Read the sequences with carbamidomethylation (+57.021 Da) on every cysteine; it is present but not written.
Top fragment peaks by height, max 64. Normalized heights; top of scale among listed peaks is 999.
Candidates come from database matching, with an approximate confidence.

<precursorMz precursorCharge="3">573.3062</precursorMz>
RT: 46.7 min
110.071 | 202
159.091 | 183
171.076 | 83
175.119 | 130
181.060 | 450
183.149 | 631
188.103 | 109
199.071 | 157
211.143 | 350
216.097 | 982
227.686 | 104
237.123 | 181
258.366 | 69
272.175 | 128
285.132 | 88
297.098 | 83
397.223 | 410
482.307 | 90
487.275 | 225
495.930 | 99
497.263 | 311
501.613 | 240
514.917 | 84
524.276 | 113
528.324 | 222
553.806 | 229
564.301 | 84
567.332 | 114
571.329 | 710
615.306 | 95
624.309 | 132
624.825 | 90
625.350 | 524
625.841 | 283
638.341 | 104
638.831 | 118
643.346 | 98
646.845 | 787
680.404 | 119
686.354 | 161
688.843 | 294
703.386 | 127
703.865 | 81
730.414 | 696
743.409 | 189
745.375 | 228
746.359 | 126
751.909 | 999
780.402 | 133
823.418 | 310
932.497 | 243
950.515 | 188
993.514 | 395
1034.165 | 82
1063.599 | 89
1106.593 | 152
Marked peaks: y1 +R 175.119 | y4 +PQK[Carbamyl] 571.329 | y5 +D 686.354 | y6 +H 823.418 | y8 +GL 993.514 | y8 2+ 497.263 | y9 +I 1106.593 | y9 2+ 553.806 | y10 2+ +W 646.845 | y11 2+ +I 703.386 | y12 2+ +P 751.909 | y12 3+ 501.613 | b2 +SQ 216.097 | y12-NH3 2+ 743.409 | b2-NH3 199.071 | a2 188.103 | int(PI-CO) 183.149 | int(PI) 211.143 | int(PIW) 397.223 | immonium H 110.071 | immonium W 159.091
What it could be:
1) SQPIWIGLHDPQK[Carbamyl]R | strong, 85%
2) anything else | very weak, 15%
Mods: carbamylation on K13; Chemical formula: C77H120N24O21; Cleavages seen: 9 of 13; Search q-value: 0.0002; Source protein: Regenerating islet-derived protein 4 (REG4, Q9BYZ8)

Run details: organism=Homo sapiens. The sample: material: colon biopsy tissue; clinical group: severe ulcerative colitis; treatment: none (no infliximab history). Protease used: trypsin. Spectra were acquired by HCD fragmentation; the instrument was Orbitrap Exploris 480.